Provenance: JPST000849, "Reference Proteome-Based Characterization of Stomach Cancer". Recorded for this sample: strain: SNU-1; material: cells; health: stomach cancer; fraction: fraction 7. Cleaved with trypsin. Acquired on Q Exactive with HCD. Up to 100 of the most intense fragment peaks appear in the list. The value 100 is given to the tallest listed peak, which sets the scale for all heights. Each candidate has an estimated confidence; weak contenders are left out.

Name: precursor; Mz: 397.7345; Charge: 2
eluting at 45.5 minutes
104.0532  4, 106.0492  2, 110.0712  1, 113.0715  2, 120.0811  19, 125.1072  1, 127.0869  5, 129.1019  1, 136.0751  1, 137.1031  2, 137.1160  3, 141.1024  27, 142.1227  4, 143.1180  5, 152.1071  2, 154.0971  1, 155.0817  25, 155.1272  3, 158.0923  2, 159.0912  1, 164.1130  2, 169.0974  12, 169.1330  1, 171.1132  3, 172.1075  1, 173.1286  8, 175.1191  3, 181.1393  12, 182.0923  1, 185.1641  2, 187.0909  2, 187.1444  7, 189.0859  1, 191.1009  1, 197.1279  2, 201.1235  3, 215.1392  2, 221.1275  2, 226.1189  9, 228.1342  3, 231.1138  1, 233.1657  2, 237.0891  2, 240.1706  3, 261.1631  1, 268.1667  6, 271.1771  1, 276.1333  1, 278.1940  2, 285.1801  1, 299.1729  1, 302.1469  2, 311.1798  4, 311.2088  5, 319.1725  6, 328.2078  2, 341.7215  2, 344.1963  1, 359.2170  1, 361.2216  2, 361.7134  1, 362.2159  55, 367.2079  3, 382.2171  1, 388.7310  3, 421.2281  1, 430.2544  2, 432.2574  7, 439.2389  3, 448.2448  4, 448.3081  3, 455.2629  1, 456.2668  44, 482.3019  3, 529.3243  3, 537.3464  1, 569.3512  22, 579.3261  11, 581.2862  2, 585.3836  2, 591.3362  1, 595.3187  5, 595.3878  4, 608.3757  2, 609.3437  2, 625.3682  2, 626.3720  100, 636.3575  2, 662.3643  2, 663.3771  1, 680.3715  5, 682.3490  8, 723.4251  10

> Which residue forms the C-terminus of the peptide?
Arginine, i.e. R.

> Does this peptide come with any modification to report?
Yes, it has a heavy SILAC label on R8.

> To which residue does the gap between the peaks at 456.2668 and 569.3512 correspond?
Between the peaks lies a gap of 113.0844, matching leucine or isoleucine (L/I), for which the residue mass is 113.0841.

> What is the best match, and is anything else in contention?
APGLGAFR(+6.02) - high

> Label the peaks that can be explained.
y6 626.3720 | y7²⁺ 362.2159 | y4 456.2668 | a2 141.1024 | internal PG 155.0817 | y5 569.3512 | imm. F 120.0811 | y1 181.1393 | b2 169.0974 | y7 723.4251 | b3 226.1189 | internal PGL 268.1667 | internal PG-CO 127.0869 | internal GL-CO 143.1180 | y2-NH3 311.1798 | parent-H2O²⁺ 388.7310 | internal GLG 228.1342 | y4-NH3 439.2389 | internal GL 171.1132 | y1-NH3 164.1130 | y6-NH3 609.3437 | y2 328.2078 | y5²⁺ 285.1801 | internal GLGA 299.1729 | y3-NH3 382.2171 | internal GAF 276.1333

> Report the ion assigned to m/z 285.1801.
It is y5²⁺ at m/z 285.1801: the last 5 residues (LGAFR), charge 2+.